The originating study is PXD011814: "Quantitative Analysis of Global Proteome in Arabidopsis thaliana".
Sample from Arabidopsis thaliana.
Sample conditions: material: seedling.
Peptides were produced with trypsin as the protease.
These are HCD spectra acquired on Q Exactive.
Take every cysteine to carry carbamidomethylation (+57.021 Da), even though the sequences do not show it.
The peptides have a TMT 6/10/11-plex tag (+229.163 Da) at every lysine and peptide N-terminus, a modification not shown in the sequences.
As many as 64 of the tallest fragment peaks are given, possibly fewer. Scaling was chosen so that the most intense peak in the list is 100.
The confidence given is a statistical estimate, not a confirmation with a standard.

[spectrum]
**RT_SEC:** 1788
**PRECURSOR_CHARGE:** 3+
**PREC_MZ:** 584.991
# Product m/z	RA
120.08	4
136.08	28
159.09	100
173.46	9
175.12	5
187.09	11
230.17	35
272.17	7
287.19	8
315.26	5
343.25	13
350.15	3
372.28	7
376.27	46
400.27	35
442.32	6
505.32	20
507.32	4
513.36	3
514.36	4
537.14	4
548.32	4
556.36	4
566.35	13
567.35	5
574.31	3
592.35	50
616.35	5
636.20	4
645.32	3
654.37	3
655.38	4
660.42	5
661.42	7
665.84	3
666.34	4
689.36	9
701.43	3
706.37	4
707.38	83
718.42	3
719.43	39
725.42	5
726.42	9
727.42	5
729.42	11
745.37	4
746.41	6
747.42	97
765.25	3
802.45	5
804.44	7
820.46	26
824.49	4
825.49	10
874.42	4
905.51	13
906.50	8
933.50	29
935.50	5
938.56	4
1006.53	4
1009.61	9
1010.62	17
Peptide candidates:
1) GIPSYWIDSEK - high, 99%
Modified residues: only the fixed ones
Formula: C76[13C]8H127N15[15N]2O23
Calculated mass: 1751.9500 Da
Intensity explained: 73%
Bonds covered: 8 of 10
Observed mass: 1751.951 Da
Stretches of unproven order: P3-Y5
Fragment annotation: 376.27 is y1, 505.32 is y2, 592.35 is y3, 707.38 is y4, 820.46 is y5, 1006.53 is y6, 287.19 is b1, 400.27 is b2, 747.42 is b5, 933.50 is b6, 689.36 is y4-H2O, 802.45 is y5-H2O, 566.35 is b4-H2O, 729.42 is b5-H2O, 372.28 is a2, 719.43 is a5, 905.51 is a6, 350.15 is internal YW, 136.08 is Y immonium, 159.09 is W immonium, 230.17 is cleaved tag